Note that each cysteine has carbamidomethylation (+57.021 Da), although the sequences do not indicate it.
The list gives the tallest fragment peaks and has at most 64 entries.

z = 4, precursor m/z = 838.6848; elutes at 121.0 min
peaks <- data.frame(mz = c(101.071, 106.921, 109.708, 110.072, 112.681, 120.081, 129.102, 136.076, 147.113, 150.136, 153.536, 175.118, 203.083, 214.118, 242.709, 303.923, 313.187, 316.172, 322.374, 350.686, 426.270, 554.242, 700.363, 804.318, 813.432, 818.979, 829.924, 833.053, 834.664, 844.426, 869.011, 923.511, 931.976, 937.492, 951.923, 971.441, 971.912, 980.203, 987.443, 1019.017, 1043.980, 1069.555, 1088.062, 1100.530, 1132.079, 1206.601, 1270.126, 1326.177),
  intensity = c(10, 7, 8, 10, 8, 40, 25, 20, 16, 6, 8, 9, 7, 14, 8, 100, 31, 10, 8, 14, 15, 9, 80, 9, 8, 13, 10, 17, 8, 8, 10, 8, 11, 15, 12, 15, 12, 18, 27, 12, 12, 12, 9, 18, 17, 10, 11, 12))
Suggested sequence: ESLGELDKQLTTYLTDRIDAFQ(deam)LPQEAQK
Probability: 0.45
Also possible: ESLGELDKQLTTYLTDRIDAFQLPQEAQK via the M+1 peak, probability 0.40
A deamidated peptide is hard to tell from a heavier isotope of the unmodified one.
Protein: Utrophin (Utrn, E9Q6R7); Organism: Mus musculus; Neutral mass: 3350.710 Da
Peak identities (first sequence): [(101.071, "Q immonium"), (120.081, "F immonium"), (129.102, "y1-H2O"), (136.076, "Y immonium"), (147.113, "y1"), (350.686, "y6++"), (700.363, "y6"), (937.492, "y16++"), (1019.017, "y17++"), (1069.555, "y18++"), (1088.062, "b19-NH3++"), (1132.079, "b20++"), (1270.126, "b22++")]

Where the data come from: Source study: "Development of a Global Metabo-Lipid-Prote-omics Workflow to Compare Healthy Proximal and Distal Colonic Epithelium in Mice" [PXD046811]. The sample was sourced from Mus musculus. Recorded for this sample: genotype: wild type; health: healthy. Protein digestion was performed with trypsin. Acquisition: HCD on Q Exactive HF-X.